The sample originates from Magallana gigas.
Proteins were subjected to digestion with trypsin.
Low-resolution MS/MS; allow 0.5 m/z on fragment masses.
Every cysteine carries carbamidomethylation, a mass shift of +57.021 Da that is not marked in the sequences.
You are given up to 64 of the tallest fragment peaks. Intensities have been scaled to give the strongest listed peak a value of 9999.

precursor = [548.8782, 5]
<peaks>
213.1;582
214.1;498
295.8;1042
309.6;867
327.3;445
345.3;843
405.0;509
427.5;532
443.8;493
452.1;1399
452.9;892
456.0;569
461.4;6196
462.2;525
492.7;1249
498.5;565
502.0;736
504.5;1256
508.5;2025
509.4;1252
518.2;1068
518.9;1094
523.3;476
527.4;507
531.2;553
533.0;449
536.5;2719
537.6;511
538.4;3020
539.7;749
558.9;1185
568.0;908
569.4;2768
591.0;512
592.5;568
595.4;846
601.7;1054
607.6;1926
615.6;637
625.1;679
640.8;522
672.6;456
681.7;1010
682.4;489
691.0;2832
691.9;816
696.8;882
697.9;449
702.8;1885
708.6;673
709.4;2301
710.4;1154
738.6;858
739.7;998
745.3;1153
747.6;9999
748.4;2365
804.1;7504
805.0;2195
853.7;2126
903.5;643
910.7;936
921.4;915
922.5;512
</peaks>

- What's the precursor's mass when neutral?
  2739.355 Da, the result of (m/z minus 1.00728) times 5.

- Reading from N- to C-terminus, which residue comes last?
  Lysine, K.

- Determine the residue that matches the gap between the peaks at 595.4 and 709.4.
  Spacing 114.0 -> asparagine (N), residue mass 114.0.

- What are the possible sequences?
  {"CKDDVFTHLYTLIVNPDNSYVVK": "confident"}

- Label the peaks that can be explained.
  345.3 → y3 +VVK
508.5 → y4 +Y
595.4 → y5 +S
709.4 → y6 +N
921.4 → y8 +PD
568.0 → y10²⁺ +VN
309.6 → b5²⁺
558.9 → b9²⁺
691.0 → b11²⁺ +YT
747.6 → b12²⁺ +L
804.1 → b13²⁺ +I
536.5 → b13³⁺
853.7 → b14²⁺ +V
910.7 → b15²⁺ +N
607.6 → b15³⁺
745.3 → b19³⁺
327.3 → y3-H2O
903.5 → y8-H2O
461.4 → y8²⁺ or b11³⁺
710.4 → y6 M+1
922.5 → y8 M+1